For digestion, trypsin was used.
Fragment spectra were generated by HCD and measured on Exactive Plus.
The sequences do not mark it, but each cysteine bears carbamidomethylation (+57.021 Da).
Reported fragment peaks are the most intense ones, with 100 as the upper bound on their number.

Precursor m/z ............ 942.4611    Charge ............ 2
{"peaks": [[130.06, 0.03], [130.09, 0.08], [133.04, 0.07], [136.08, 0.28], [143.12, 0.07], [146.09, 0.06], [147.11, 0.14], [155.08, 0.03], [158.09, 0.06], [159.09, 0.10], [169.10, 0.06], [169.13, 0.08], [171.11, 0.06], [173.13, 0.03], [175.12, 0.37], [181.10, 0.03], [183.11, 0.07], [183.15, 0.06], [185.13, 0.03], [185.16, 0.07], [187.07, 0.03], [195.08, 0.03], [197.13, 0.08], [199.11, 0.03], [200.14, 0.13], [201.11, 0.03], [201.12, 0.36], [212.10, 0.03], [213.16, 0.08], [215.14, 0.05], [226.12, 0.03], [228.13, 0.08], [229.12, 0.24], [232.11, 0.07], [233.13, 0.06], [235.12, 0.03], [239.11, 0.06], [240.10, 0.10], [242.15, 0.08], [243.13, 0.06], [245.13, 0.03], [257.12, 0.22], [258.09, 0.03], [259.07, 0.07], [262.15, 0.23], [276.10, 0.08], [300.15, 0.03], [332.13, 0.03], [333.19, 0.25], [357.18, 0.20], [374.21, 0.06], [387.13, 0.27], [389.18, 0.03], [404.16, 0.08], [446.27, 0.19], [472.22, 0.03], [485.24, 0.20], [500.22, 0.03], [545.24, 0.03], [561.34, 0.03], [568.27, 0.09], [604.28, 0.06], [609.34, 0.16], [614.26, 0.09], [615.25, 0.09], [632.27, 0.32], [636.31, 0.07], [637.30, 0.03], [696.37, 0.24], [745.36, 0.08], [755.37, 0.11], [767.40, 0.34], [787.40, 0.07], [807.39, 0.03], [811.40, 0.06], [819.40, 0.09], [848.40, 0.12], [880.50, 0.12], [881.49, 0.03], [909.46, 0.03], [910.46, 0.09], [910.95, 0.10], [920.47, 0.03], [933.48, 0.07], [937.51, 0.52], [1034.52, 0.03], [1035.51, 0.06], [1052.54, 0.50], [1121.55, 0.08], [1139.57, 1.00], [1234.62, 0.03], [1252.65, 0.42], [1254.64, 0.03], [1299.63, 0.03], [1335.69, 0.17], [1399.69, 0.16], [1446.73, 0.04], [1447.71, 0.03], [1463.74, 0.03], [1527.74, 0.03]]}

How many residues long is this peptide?
Its length is 17 residues.

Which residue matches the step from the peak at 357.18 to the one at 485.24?
The match is glutamine (Q): gap 128.06, residue mass 128.06.

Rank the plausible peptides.
#1 DIQQM(ox)ISN(deam)GIASYLASR - 99%

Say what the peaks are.
136.08	Imm-Y
143.12	int(GI-CO)
158.09	y1-NH3+
171.11	int(GI)
175.12	y1+
185.13	int(IA)
201.12	a2+
229.12	b2+
242.15	int(IQ)
245.13	y2-NH3+
257.12	int(QQ)
262.15	y2+
276.10	int(QM(ox))
333.19	y3+
357.18	b3+
389.18	int(QM(ox)I)
404.16	int(QQM(ox))
446.27	y4+
485.24	b4+
568.27	b5-CH4SO+
604.28	a5+
609.34	y5+
614.26	b5-H2O+
632.27	b5+
696.37	y6+
745.36	b6+
755.37	y14-H2O++
767.40	y7+
819.40	y15-H2O++
910.46	precursor-CH4SO++
937.51	y9+
1035.51	y10-NH3+
1052.54	y10+
1121.55	y11-H2O+
1139.57	y11+
1252.65	y12+
1335.69	y13-CH4SO+
1399.69	y13+
1527.74	y14+

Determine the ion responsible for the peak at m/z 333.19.
m/z 333.19 is labelled y3+, which refers to the last 3 residues (ASR), charge 1+.

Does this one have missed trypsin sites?
None.

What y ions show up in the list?
y1, y2, y3, y4, y5, y6, y7, y9, y10, y11, y12, y13 and y14.